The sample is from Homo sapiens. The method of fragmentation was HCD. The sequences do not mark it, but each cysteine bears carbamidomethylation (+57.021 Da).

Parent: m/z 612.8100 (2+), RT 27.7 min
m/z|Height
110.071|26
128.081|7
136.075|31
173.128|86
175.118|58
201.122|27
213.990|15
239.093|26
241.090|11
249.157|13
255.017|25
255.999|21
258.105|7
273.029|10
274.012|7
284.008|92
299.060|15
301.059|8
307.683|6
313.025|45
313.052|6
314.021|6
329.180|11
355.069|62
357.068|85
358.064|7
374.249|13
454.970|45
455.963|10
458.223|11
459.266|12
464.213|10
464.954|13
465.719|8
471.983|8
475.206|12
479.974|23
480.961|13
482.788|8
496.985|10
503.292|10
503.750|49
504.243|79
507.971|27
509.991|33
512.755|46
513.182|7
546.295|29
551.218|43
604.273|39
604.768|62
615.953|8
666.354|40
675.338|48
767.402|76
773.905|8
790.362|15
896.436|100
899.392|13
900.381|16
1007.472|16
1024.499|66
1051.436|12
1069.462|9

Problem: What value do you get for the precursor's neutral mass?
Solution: From (m/z − 1.00728) × 2 we get 1223.605 Da.

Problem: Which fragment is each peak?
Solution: 896.436 -> y7; 173.128 -> a2; 504.243 -> y8-17^2; 767.402 -> y6; 1024.499 -> y8; 175.118 -> y1; 503.750 -> y8-18^2; 512.755 -> y8^2; 666.354 -> y5; 136.075 -> imm. Y; 201.122 -> b2; 1007.472 -> y8-17; 374.249 -> y3; 458.223 -> b4; 329.180 -> b3; 503.292 -> y4; 258.105 -> int(QE)

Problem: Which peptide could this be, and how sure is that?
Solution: SLQETYEAKR - confident

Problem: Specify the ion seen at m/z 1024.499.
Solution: The peak at m/z 1024.499 belongs to y8, i.e. the last 8 residues (QETYEAKR), charge 1+.

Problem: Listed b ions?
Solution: b2, b3 and b4.

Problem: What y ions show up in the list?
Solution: y1, y3, y4, y5, y6, y7 and y8.

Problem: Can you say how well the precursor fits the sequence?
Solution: That is an error of -7.5 ppm, since the calculated m/z is 612.8146.